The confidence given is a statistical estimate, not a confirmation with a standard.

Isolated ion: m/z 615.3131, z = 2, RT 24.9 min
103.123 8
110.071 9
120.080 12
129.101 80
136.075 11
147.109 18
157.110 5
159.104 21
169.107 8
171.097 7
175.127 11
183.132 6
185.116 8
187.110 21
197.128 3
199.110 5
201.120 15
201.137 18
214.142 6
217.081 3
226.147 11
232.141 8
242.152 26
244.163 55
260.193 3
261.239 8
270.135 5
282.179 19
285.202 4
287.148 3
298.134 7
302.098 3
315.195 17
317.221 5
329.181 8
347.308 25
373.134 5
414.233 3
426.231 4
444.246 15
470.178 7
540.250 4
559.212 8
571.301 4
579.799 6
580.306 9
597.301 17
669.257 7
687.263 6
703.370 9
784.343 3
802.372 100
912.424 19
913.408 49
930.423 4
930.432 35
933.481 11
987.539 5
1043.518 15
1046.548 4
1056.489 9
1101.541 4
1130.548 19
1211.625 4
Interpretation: VSIQWGDEAPK (very strong)
Modified residues: none
Monoisotopic mass: 1228.6088 Da
Explained intensity: 47%
Bonds covered: 6 of 10
Measured neutral mass: 1228.612 Da
Marked peaks: b2 at 187.110; int IQ at 242.152; y2 at 244.163; b3-18 at 282.179; int GDE at 302.098; int SIQ at 329.181; int GDEA at 373.134; y4-18 at 426.231; y4 at 444.246; b5-17 at 597.301; y7 at 802.372; y8-18 at 912.424; y8-17 at 913.408; y8 at 930.432; y9 at 1043.518; y10 at 1130.548

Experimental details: Cleavage enzyme: trypsin.